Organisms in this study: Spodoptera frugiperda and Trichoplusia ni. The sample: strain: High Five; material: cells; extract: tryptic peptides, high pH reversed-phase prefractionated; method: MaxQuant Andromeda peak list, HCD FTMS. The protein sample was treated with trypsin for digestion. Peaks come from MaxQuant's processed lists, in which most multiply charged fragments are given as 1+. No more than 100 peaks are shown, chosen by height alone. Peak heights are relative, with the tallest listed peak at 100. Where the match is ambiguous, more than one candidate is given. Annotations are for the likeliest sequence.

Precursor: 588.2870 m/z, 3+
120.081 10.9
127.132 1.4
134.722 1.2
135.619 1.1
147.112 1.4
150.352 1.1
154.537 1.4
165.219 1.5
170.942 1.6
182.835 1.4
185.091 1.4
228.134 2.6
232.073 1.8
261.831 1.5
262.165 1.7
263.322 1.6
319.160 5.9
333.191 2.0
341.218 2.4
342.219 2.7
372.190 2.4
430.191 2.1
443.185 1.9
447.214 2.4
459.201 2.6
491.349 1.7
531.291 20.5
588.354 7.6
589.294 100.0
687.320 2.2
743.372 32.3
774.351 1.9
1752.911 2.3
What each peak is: Imm-F 120.081; y_1 147.112; NI internal 228.134; b_2 232.073; y_2 333.191; y_6++ 372.190; b_4 459.201; y_4 531.291; b_6 687.320; y_6 743.372; b_7 774.351
Candidates, best first:
* AC[Carbamidomethyl]NIVESFVPDPTWK, 99%
Mods: carbamidomethylation on C2; Molecular formula: C80H119N19O24S; Calculated mass: 1761.8396 Da; Error: -0.2 ppm; Explained intensity: 36%; Neutral mass: 1761.839 Da